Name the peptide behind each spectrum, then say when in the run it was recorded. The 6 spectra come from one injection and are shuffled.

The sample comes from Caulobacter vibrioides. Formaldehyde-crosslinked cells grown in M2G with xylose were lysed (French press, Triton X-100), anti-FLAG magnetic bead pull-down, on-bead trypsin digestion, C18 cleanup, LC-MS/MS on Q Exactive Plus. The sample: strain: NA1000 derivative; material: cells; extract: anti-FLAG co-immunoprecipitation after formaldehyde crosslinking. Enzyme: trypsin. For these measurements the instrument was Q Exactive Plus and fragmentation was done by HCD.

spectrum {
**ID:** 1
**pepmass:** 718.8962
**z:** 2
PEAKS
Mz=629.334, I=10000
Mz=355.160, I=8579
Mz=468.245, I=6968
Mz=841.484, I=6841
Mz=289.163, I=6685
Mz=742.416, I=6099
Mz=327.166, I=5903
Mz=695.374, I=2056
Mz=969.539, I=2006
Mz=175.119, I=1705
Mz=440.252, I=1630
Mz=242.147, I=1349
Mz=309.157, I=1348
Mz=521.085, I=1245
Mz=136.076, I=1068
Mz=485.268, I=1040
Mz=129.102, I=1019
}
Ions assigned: 175.119 -> y1 | 242.147 -> int LQ | 289.163 -> y2 | 327.166 -> a4 | 355.160 -> b4 | 440.252 -> a5 | 468.245 -> b5 | 485.268 -> y8++ | 629.334 -> y5 | 695.374 -> b7 | 742.416 -> y6 | 841.484 -> y7 | 969.539 -> y8
Assignment: (-17.03)-QGSVLQVLPKDNR
Estimated probability: 99%
Elution time: 41.7 minutes

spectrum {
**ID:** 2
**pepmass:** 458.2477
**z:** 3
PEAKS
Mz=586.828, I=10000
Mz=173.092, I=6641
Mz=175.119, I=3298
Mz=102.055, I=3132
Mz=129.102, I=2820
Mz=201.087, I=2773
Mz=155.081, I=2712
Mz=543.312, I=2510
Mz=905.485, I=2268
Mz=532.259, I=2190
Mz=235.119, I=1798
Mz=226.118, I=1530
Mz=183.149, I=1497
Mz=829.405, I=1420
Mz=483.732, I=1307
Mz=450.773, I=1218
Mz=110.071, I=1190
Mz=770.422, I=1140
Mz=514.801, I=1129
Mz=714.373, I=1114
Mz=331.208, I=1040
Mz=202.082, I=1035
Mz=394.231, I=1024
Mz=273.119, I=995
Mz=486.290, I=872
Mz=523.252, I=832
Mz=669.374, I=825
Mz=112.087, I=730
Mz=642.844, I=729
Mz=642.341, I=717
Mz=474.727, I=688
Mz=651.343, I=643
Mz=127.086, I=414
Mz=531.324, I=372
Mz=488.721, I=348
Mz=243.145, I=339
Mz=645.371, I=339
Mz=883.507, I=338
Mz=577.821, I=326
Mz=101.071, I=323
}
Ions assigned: 101.071 -> imm Q | 102.055 -> imm E | 112.087 -> imm R-NH3 | 173.092 -> a2 | 175.119 -> y1 | 201.087 -> b2 | 202.082 -> int SGG | 273.119 -> int SGGA | 394.231 -> y6++ | 450.773 -> y7++ | 486.290 -> y8++ | 514.801 -> y9++ | 543.312 -> y10++ | 577.821 -> y11-H2O++ | 586.828 -> y11++ | 642.341 -> y12-H2O++ | 642.844 -> y12-H2O++ M+1 | 651.343 -> y12++ | 669.374 -> y5-NH3 | 770.422 -> y6-NH3 | 883.507 -> y7-NH3
Assignment: AESGGAITNQLRR
Estimated probability: 99%
Elution time: 16.9 minutes

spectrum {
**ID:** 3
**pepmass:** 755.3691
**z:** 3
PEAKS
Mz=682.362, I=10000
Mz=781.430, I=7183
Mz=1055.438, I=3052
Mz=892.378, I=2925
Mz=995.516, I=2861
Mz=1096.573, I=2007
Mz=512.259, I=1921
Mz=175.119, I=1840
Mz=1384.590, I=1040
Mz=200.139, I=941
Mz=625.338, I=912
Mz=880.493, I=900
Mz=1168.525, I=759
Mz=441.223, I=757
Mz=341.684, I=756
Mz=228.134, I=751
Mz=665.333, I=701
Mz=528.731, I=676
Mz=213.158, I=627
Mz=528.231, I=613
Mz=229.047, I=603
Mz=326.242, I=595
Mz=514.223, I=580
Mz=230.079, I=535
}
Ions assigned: 175.119 -> y1 | 200.139 -> int AK | 230.079 -> b2 | 341.684 -> y6++ | 441.223 -> y3 | 512.259 -> y4 | 528.231 -> b9++ | 528.731 -> b9++ M+1 | 625.338 -> y5 | 665.333 -> y6-NH3 | 682.362 -> y6 | 781.430 -> y7 | 880.493 -> y8 | 892.378 -> b8 | 995.516 -> y9 | 1055.438 -> b9 | 1096.573 -> y10 | 1168.525 -> b10 | 1384.590 -> b12
Assignment: NDNAKGEYYLTDVVGLAHER
Estimated probability: 99%
Elution time: 44.2 minutes

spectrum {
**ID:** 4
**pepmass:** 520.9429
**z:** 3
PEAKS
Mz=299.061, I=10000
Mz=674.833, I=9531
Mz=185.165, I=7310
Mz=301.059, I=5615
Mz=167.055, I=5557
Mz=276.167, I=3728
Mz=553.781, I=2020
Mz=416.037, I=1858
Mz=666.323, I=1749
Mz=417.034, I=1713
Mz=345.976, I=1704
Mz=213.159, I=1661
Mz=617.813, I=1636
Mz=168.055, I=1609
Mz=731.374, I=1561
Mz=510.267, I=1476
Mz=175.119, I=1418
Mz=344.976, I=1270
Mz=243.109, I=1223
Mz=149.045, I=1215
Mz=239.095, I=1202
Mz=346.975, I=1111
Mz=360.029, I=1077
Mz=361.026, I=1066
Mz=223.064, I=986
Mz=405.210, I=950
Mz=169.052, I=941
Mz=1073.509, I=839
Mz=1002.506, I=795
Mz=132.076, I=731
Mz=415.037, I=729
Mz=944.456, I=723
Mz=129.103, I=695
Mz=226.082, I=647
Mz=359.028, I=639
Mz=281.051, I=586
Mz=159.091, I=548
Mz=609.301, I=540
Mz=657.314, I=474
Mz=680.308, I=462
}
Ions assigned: 175.119 -> y1 | 185.165 -> a2 | 213.159 -> b2 | 243.109 -> int NQ | 276.167 -> y2 | 405.210 -> y3 | 510.267 -> y8++ | 553.781 -> y9++ | 609.301 -> y10-NH3++ | 617.813 -> y10++ | 666.323 -> y11-NH3++ | 674.833 -> y11++ | 731.374 -> y12++ | 1002.506 -> y8-NH3
Assignment: VINQSPFVRDETR
Estimated probability: 99%
Elution time: 22.3 minutes

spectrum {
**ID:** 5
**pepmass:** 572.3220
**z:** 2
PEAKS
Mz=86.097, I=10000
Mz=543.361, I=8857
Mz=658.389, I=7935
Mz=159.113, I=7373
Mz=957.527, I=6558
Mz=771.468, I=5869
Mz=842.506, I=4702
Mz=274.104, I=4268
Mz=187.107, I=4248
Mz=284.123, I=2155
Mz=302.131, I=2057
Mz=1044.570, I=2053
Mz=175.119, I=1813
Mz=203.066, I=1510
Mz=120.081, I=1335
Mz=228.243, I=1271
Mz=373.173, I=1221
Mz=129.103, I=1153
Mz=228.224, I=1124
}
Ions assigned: 86.097 -> imm L/I | 159.113 -> a2 | 175.119 -> y1 | 187.107 -> b2 | 203.066 -> int SD | 274.104 -> int SDA | 284.123 -> b3-H2O | 302.131 -> b3 | 373.173 -> b4 | 543.361 -> y5 | 658.389 -> y6 | 771.468 -> y7 | 842.506 -> y8 | 957.527 -> y9 | 1044.570 -> y10
Assignment: VSDALDGLVVR
Estimated probability: 99%
Elution time: 41.8 minutes

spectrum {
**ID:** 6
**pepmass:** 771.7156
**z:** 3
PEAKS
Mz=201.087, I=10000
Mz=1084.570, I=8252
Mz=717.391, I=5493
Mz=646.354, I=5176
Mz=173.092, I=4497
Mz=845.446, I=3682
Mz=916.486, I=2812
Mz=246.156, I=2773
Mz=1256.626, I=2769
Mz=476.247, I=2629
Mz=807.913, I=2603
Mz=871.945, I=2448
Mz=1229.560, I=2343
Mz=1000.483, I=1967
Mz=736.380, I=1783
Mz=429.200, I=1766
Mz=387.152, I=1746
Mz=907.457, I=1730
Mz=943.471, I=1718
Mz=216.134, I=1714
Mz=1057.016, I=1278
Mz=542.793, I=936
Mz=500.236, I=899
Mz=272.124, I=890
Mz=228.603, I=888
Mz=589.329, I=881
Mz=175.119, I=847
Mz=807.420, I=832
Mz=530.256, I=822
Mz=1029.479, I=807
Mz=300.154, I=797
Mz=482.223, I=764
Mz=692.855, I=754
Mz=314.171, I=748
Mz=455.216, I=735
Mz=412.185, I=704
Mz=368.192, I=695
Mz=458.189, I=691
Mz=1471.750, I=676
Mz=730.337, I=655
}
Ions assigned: 173.092 -> a2 | 175.119 -> y1 | 201.087 -> b2 | 216.134 -> int SK | 246.156 -> y2 | 272.124 -> int AAE | 300.154 -> int LDA | 314.171 -> b3 | 368.192 -> int PAAQ | 387.152 -> int DAAE | 429.200 -> b4 | 476.247 -> y4 | 482.223 -> b5-H2O | 500.236 -> b5 | 542.793 -> y11++ | 589.329 -> y5 | 646.354 -> y6 | 692.855 -> y14++ | 717.391 -> y7 | 736.380 -> y15++ | 807.420 -> y17++ | 845.446 -> y8 | 871.945 -> y18++ | 907.457 -> y19++ | 916.486 -> y9 | 1000.483 -> y21++ | 1057.016 -> y22++ | 1084.570 -> y11 | 1229.560 -> b13 | 1256.626 -> y13 | 1471.750 -> y15
Assignment: AELDAAEAASKGDPAAQAGLTEAR
Estimated probability: 99%
Elution time: 30.1 minutes